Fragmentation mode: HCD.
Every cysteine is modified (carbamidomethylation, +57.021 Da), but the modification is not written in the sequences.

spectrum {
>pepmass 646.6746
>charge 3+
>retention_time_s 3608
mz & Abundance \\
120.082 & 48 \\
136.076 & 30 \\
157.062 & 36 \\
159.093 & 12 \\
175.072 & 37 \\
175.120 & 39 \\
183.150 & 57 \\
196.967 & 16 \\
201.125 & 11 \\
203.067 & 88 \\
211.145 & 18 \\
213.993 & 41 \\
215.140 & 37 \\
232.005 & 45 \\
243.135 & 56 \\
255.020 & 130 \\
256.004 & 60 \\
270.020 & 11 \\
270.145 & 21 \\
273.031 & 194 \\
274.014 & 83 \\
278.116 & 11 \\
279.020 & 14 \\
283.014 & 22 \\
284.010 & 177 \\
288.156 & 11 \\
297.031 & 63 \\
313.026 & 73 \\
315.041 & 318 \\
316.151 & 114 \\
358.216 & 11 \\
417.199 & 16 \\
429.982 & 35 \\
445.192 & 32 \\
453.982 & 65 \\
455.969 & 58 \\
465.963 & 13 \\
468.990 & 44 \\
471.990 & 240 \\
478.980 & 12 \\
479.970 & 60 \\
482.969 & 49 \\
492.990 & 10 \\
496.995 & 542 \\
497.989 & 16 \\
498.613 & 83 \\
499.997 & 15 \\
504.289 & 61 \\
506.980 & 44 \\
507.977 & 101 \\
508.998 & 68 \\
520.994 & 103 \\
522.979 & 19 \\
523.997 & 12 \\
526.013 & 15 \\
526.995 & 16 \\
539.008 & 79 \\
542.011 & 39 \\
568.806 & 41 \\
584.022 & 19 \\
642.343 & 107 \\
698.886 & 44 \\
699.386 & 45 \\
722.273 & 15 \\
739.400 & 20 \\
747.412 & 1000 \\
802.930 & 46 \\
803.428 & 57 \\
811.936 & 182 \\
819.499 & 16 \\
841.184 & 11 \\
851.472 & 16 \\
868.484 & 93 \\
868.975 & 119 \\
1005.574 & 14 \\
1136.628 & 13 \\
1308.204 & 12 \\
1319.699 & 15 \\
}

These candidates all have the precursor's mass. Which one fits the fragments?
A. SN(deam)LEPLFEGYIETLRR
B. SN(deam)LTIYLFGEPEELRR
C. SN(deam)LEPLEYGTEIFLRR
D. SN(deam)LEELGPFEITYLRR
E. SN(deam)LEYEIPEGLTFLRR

Candidate A: SN(deam)LEPLFEGYIETLRR. b and y ions with a match: 11 for A, 6 for B, 9 for C, 7 for D and 7 for E.

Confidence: very strong, 99%
Peaks accounted for: y(1) (175.120), y(8)²⁺ (504.289), y(9)²⁺ (568.806), y(10)²⁺ (642.343), y(11)²⁺ (698.886), y(12)²⁺ (747.412), y(13)²⁺ (811.936), y(14)²⁺ (868.484), b(2) (203.067), b(3) (316.151), b(4) (445.192), y(13)-H2O²⁺ (802.930), y(13)-NH3²⁺ (803.428), a(2) (175.072), a(3) (288.156), a(4) (417.199), internal PLF (358.216), imm(F) (120.082), imm(Y) (136.076), y(11)²⁺+i (699.386)